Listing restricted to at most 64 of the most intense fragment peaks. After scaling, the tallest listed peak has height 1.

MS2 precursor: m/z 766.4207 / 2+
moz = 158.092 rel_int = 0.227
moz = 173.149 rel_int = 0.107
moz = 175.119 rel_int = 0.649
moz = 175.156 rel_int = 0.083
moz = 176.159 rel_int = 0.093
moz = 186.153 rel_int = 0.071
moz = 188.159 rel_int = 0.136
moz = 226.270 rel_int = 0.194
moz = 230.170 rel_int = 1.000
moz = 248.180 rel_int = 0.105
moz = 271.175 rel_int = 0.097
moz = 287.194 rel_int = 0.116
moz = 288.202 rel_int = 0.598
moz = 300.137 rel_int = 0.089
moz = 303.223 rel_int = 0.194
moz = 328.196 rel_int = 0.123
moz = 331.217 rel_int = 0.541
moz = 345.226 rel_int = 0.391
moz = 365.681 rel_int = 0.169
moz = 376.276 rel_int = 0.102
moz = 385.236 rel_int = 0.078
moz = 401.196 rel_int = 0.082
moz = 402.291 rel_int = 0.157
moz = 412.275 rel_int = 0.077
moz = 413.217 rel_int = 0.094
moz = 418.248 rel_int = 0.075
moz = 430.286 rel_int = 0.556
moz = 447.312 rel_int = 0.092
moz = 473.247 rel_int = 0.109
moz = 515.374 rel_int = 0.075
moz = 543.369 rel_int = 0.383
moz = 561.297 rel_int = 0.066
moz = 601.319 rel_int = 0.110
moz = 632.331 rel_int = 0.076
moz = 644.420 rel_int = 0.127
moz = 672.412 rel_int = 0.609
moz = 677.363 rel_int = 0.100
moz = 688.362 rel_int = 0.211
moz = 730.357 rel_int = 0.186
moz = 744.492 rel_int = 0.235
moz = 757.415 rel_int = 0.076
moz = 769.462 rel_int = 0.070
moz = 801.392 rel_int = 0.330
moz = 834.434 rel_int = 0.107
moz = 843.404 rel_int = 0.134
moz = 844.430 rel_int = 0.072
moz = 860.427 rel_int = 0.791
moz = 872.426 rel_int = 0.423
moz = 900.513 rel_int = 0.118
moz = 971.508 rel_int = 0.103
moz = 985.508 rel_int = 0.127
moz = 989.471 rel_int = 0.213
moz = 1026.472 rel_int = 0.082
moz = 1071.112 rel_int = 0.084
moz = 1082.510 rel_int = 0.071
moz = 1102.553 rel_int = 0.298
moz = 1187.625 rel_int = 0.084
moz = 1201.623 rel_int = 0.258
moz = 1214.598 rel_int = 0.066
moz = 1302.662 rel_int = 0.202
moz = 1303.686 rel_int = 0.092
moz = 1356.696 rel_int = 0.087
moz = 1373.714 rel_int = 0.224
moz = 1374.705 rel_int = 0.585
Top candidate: (+229.16)-TVIEPMASEGLR (99%)
Mods: a TMT 6/10/11-plex tag on the N-terminus
Formula: C63[13C]4H115N16[15N]O21S
Mass error: -0.7 ppm
Cleavages seen: 10 of 11
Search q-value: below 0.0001
From protein: Plasma membrane calcium-transporting ATPase 1 (ATP2B1, P20020)
Location: 635-646
Taxon: Homo sapiens
Precursor neutral mass: 1530.827 Da
Order taken from the database: S8-E9
Peak labels:
moz = 158.092 rel_int = 0.227 ann = y1-NH3
moz = 173.149 rel_int = 0.107 ann = ?
moz = 175.119 rel_int = 0.649 ann = y1
moz = 175.156 rel_int = 0.083 ann = ?
moz = 176.159 rel_int = 0.093 ann = ?
moz = 186.153 rel_int = 0.071 ann = ?
moz = 188.159 rel_int = 0.136 ann = ?
moz = 226.270 rel_int = 0.194 ann = ?
moz = 230.170 rel_int = 1.000 ann = tag ion
moz = 248.180 rel_int = 0.105 ann = ?
moz = 271.175 rel_int = 0.097 ann = y2-NH3
moz = 287.194 rel_int = 0.116 ann = ?
moz = 288.202 rel_int = 0.598 ann = y2
moz = 300.137 rel_int = 0.089 ann = int. PMA
moz = 303.223 rel_int = 0.194 ann = a1
moz = 328.196 rel_int = 0.123 ann = y3-NH3
moz = 331.217 rel_int = 0.541 ann = b1
moz = 345.226 rel_int = 0.391 ann = y3
moz = 365.681 rel_int = 0.169 ann = ?
moz = 376.276 rel_int = 0.102 ann = ?
moz = 385.236 rel_int = 0.078 ann = ?
moz = 401.196 rel_int = 0.082 ann = ?
moz = 402.291 rel_int = 0.157 ann = a2
moz = 412.275 rel_int = 0.077 ann = b2-H2O
moz = 413.217 rel_int = 0.094 ann = ?
moz = 418.248 rel_int = 0.075 ann = ?
moz = 430.286 rel_int = 0.556 ann = b2
moz = 447.312 rel_int = 0.092 ann = ?
moz = 473.247 rel_int = 0.109 ann = ?
moz = 515.374 rel_int = 0.075 ann = a3
moz = 543.369 rel_int = 0.383 ann = b3
moz = 561.297 rel_int = 0.066 ann = y5
moz = 601.319 rel_int = 0.110 ann = y11²⁺
moz = 632.331 rel_int = 0.076 ann = y6
moz = 644.420 rel_int = 0.127 ann = a4
moz = 672.412 rel_int = 0.609 ann = b4
moz = 677.363 rel_int = 0.100 ann = ?
moz = 688.362 rel_int = 0.211 ann = ?
moz = 730.357 rel_int = 0.186 ann = ?
moz = 744.492 rel_int = 0.235 ann = ?
moz = 757.415 rel_int = 0.076 ann = parent-H2O²⁺
moz = 769.462 rel_int = 0.070 ann = b5
moz = 801.392 rel_int = 0.330 ann = ?
moz = 834.434 rel_int = 0.107 ann = ?
moz = 843.404 rel_int = 0.134 ann = y8-NH3
moz = 844.430 rel_int = 0.072 ann = ?
moz = 860.427 rel_int = 0.791 ann = y8
moz = 872.426 rel_int = 0.423 ann = ?
moz = 900.513 rel_int = 0.118 ann = ?
moz = 971.508 rel_int = 0.103 ann = ?
moz = 985.508 rel_int = 0.127 ann = ?
moz = 989.471 rel_int = 0.213 ann = y9
moz = 1026.472 rel_int = 0.082 ann = ?
moz = 1071.112 rel_int = 0.084 ann = ?
moz = 1082.510 rel_int = 0.071 ann = ?
moz = 1102.553 rel_int = 0.298 ann = y10
moz = 1187.625 rel_int = 0.084 ann = b9
moz = 1201.623 rel_int = 0.258 ann = y11
moz = 1214.598 rel_int = 0.066 ann = ?
moz = 1302.662 rel_int = 0.202 ann = ?
moz = 1303.686 rel_int = 0.092 ann = ?
moz = 1356.696 rel_int = 0.087 ann = ?
moz = 1373.714 rel_int = 0.224 ann = ?
moz = 1374.705 rel_int = 0.585 ann = ?

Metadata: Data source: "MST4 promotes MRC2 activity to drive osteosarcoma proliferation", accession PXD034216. Sample from Homo sapiens. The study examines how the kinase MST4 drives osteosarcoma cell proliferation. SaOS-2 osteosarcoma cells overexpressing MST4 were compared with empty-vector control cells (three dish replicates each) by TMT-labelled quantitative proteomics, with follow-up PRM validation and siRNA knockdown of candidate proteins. Recorded for this sample: strain: SaOS-2; material: osteosarcoma cells; tmt mix: MST4 overexpression and empty vector control, three replicates each. Digestion: trypsin. The mass spectrometer used was Orbitrap Fusion, with HCD as the fragmentation method.